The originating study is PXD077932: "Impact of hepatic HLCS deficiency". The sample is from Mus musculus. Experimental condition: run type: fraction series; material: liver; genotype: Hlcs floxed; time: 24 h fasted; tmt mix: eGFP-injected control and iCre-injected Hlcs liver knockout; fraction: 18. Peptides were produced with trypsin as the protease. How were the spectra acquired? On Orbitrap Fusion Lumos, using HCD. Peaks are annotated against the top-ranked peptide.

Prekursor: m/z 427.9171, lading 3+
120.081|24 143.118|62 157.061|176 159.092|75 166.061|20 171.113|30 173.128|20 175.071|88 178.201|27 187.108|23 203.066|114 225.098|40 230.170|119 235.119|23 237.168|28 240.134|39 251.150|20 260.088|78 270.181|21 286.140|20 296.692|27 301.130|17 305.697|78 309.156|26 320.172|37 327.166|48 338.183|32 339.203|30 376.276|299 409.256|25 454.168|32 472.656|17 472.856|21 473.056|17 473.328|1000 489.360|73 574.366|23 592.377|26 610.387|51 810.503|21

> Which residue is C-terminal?
K (lysine).

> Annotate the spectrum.
376.28 -> y1 +K(+229.16), 473.33 -> y2 +P, 237.17 -> y2(2+), 610.39 -> y3 +H, 305.70 -> y3(2+), 810.50 -> y5 +SI, 203.07 -> b2 +SD, 260.09 -> b3 +G, 592.38 -> y3-H2O, 175.07 -> a2, 143.12 -> internal-GL-CO, 171.11 -> internal-GL, 187.11 -> internal-VS, 235.12 -> internal-HP, 251.15 -> internal-IH, 270.18 -> internal-GLV, 286.14 -> internal-DGL, 320.17 -> internal-SIH-H2O, 338.18 -> internal-SIH, 230.17 -> intact tag

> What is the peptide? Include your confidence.
SDGLVSIHPK(+229.16)
Match confidence: 0.99